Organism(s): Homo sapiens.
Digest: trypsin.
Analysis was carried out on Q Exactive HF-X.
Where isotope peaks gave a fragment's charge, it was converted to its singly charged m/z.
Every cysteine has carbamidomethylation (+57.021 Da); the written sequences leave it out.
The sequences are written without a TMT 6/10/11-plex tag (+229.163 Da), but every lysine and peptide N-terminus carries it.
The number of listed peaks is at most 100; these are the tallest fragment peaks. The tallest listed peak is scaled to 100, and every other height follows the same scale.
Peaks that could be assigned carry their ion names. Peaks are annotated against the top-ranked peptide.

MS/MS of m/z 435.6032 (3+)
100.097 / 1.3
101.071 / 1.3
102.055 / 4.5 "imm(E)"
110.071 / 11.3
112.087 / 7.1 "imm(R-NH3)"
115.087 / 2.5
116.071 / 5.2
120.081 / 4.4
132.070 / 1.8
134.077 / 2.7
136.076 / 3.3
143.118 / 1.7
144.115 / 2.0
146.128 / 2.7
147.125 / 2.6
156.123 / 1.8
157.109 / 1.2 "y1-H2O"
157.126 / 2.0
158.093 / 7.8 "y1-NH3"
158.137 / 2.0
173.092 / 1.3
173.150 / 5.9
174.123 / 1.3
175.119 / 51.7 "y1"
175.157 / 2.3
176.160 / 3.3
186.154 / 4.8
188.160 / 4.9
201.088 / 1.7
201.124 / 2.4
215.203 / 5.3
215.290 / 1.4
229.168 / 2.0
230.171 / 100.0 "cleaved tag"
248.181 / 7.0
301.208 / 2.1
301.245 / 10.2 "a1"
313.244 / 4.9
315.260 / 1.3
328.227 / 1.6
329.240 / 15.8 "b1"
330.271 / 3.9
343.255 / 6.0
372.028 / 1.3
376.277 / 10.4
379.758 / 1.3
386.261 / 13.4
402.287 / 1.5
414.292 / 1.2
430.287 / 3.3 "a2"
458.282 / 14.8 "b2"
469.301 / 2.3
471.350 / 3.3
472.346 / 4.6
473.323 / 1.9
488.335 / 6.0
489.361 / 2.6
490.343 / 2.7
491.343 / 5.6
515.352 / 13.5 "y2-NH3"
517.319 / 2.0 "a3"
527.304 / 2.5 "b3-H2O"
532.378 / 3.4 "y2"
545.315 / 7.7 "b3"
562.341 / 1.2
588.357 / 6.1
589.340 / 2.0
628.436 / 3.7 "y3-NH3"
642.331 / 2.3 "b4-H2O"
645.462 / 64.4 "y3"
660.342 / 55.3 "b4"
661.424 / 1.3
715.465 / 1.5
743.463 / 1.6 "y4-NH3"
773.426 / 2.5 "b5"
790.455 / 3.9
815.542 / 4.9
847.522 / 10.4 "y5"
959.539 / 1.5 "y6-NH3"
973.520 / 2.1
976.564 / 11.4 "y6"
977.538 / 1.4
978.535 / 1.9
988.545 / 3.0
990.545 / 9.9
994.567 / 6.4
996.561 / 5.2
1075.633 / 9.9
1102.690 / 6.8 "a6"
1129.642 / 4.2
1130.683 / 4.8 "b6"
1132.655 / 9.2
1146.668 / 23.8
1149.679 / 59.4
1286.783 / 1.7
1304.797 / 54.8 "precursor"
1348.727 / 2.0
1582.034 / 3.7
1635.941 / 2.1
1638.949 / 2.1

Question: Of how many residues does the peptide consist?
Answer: It contains 7 residues.

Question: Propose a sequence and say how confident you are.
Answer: VESDIKR [confident, 99%]

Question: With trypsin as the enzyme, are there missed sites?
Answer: The enzyme failed to cut after K6, giving a count of 1.

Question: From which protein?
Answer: Son of sevenless homolog 1 (SOS1, Q07889), residues 983 to 989.

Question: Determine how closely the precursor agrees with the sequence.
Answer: Theoretical m/z = 435.6028, thus error = +0.9 ppm.